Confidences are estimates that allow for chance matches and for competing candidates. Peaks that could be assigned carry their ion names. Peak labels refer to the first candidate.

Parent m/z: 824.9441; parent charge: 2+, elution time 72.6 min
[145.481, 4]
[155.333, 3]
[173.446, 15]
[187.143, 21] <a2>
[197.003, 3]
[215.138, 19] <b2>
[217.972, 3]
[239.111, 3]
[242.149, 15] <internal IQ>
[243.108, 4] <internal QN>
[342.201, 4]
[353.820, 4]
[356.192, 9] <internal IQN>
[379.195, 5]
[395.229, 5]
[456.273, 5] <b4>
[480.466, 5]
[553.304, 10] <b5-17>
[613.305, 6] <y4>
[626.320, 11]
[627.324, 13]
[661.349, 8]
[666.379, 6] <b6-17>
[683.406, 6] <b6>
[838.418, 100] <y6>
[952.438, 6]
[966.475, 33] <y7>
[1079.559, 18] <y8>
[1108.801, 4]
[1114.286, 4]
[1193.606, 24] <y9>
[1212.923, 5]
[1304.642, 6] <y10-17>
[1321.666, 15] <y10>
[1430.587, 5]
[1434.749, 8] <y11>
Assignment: TIIQNLQPQYQFR
P(correct): 0.99
PTMs: none | Chemical formula: C75H117N21O21 | Monoisotopic mass: 1647.8733 Da | Matched intensity: 73% | Bonds covered: 7 of 12 | Source protein: Complement C1r subcomponent (C1R, P00736) | Position in protein: 319-331 | Cleavage: one end was not made by the enzyme | Order taken from the database: T1-I2, P8-Q9, Y10-R13

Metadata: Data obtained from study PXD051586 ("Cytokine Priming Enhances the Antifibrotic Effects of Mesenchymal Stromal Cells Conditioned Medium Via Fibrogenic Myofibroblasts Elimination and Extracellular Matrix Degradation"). Sample from Homo sapiens. Sample conditions: strain: adipose-derived mesenchymal stromal cells; material: conditioned medium; treatment: none (resting); extract: proteins retained on 3 kDa filter. Digestion was done with trypsin. Instrument of acquisition: Orbitrap Fusion.